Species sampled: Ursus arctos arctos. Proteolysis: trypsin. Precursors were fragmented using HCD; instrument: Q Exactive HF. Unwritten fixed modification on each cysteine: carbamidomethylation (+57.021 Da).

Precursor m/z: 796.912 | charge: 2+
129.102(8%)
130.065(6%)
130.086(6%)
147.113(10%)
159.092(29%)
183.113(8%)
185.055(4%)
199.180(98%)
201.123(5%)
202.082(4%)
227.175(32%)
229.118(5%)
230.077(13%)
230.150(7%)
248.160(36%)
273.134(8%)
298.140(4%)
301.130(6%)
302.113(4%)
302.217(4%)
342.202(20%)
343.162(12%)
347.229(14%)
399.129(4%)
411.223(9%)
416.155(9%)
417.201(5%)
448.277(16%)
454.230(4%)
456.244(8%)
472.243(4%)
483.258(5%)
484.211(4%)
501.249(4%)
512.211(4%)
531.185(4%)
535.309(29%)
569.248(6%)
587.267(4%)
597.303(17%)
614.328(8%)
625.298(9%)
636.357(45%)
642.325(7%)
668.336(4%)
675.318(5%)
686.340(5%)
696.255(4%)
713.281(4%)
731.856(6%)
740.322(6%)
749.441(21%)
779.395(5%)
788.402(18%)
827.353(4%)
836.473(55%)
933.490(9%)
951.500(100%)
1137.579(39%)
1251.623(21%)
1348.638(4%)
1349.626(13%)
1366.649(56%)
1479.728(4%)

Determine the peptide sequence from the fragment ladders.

For the precursor at m/z 796.912 in charge state 2+, the neutral mass is 1591.809 Da.

From the C-terminus, the y series, with water plus one proton (19.018) as its origin:
y1 147.113: +128.095 = K
y2 248.160: +101.047 = T
y3 347.229: +99.069 = V
y4 448.277: +101.048 = T
y5 535.309: +87.032 = S
y6 636.357: +101.048 = T
y7 749.441: +113.084 = L/I
y8 836.473: +87.032 = S
y9 951.500: +115.027 = D
y10 1137.579: +186.079 = W
y11 1251.623: +114.044 = N
y12 1366.649: +115.026 = D
y13 1479.728: +113.079 = L/I
From the last y ion up to MH+: 113.09 = L/I

The b ladder begins at 1.007 (a proton) and is read from the N-terminus:
b2 227.175: +226.168 = possibly L/I + L/I
b3 342.202: +115.027 = D
b4 456.244: +114.042 = N
b5 642.325: +186.081 = W

The matched peptide is LLDNWDSLTSTVTK, calculated mass 1591.809 Da. The ladders do not distinguish L from I.

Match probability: 0.99
Annotated peaks:
147.113  y1
248.160  y2
347.229  y3
448.277  y4
535.309  y5
636.357  y6
749.441  y7
836.473  y8
951.500  y9
1137.579  y10
1251.623  y11
1366.649  y12
1479.728  y13
227.175  b2
342.202  b3
456.244  b4
642.325  b5
129.102  y1-18
130.086  y1-17
230.150  y2-18
933.490  y9-18
1348.638  y12-18
1349.626  y12-17
675.318  y12-17^2
731.856  y13-17^2
625.298  b5-17
740.322  b6-17
827.353  b7-17
199.180  a2
614.328  a5
788.402  precursor-17^2
183.113  int SL-18
201.123  int SL
202.082  int DN-28
229.118  int LD
230.077  int DN
273.134  int NW-28
301.130  int NW
302.113  int WD
343.162  int LDN
416.155  int DNW
417.201  int DSLT
531.185  int DNWD
159.092  W immonium